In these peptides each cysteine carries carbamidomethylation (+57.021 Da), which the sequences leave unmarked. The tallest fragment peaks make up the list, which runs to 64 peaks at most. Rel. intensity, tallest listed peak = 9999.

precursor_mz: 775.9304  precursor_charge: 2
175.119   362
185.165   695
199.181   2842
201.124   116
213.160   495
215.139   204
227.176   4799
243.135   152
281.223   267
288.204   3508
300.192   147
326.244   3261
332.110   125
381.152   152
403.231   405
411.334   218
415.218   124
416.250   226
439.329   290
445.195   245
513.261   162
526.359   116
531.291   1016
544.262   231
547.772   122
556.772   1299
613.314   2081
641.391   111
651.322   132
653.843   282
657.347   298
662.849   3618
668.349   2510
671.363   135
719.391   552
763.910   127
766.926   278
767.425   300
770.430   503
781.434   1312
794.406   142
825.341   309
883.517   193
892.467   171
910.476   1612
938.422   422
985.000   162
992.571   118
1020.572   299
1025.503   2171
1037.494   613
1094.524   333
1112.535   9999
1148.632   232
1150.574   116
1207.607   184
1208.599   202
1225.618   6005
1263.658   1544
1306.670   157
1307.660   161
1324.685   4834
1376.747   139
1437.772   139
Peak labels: 175.119 y1 +R; 288.204 y2 +L; 403.231 y3 +D; 531.291 y4 +Q; 668.349 y5 +H; 781.434 y6 +I; 910.476 y7 +E; 1025.503 y8 +D; 513.261 y8 2+; 1112.535 y9 +S; 556.772 y9 2+; 1225.618 y10 +I; 613.314 y10 2+; 1324.685 y11 +V; 662.849 y11 2+; 1437.772 y12 +I; 719.391 y12 2+; 227.176 b2 +LI; 326.244 b3 +V; 439.329 b4 +I; 526.359 b5 +S; 641.391 b6 +D; 770.430 b7 +E; 883.517 b8 +I; 1020.572 b9 +H; 1148.632 b10 +Q; 1263.658 b11 +D; 1376.747 b12 +L; 651.322 y5-NH3; 892.467 y7-H2O; 1094.524 y9-H2O; 547.772 y9-H2O 2+; 1207.607 y10-H2O; 1208.599 y10-NH3; 1306.670 y11-H2O; 1307.660 y11-NH3; 653.843 y11-H2O 2+; 199.181 a2; 411.334 a4; 766.926 prec-H2O 2+; 767.425 prec-NH3 2+; 185.165 internal IV-CO; 201.124 internal IS; 213.160 internal IV; 215.139 internal EI-CO; 243.135 internal EI; 300.192 internal VIS; 332.110 internal SDE; 381.152 internal HQD; 415.218 internal VISD; 445.195 internal ISDE
Candidates, best first:
#1 LIVISDEIHQDLR, 99%
Modifications: none
Elemental formula: C68H115N19O22
Precursor error: -0.1 ppm
Cleavages seen: 12 of 12
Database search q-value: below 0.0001
From protein: cysteine-S-conjugate beta-lyase (patB, A0A0D8FX10)
Protein positions: 196-208
Protein's organism: Ferrimicrobium acidiphilum

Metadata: Sample origin: Ferrimicrobium acidiphilum DSM 19497. The sample: strain: DSM 19497; material: cells. Protease for the digest: trypsin. The measurements used Orbitrap Fusion as the mass spectrometer and HCD for fragmentation.